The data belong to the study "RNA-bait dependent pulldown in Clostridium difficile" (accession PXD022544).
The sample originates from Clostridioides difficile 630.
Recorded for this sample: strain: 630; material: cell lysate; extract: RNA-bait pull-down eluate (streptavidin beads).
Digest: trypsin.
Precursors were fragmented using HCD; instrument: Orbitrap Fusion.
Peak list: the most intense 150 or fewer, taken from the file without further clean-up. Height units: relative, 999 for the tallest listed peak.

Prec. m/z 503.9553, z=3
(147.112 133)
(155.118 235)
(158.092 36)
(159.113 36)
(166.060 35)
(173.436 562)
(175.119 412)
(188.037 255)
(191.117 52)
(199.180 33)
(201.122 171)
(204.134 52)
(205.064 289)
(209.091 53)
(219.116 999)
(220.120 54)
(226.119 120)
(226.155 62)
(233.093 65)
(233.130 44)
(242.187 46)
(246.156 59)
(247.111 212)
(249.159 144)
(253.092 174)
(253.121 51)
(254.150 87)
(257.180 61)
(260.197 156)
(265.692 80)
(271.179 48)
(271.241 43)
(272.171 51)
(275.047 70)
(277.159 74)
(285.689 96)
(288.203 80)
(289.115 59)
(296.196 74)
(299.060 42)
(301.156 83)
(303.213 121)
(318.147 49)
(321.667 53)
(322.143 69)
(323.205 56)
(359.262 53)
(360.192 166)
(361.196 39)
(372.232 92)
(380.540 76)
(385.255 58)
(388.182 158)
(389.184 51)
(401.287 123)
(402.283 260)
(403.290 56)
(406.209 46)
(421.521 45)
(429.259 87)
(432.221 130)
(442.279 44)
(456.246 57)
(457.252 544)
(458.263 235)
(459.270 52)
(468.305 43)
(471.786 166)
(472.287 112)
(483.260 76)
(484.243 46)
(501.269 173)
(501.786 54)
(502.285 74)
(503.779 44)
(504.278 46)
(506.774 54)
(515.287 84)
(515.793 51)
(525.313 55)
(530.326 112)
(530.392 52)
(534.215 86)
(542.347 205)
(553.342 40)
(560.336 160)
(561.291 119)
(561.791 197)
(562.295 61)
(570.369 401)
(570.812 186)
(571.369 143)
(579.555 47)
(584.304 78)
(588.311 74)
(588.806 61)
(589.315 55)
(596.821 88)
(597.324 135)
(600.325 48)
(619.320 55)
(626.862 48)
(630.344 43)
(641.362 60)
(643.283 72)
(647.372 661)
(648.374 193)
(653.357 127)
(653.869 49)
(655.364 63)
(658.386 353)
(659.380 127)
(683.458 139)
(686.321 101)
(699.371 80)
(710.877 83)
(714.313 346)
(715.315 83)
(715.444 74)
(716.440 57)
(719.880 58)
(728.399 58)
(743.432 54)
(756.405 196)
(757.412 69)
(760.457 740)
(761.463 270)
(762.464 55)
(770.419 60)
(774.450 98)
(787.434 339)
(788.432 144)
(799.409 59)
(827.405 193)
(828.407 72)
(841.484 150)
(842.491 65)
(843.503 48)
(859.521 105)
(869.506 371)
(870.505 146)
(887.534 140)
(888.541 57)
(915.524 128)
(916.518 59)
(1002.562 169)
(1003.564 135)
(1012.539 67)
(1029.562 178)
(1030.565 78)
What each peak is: no ion series assigned
Best candidate: unidentified
Measured neutral mass: 1508.844 Da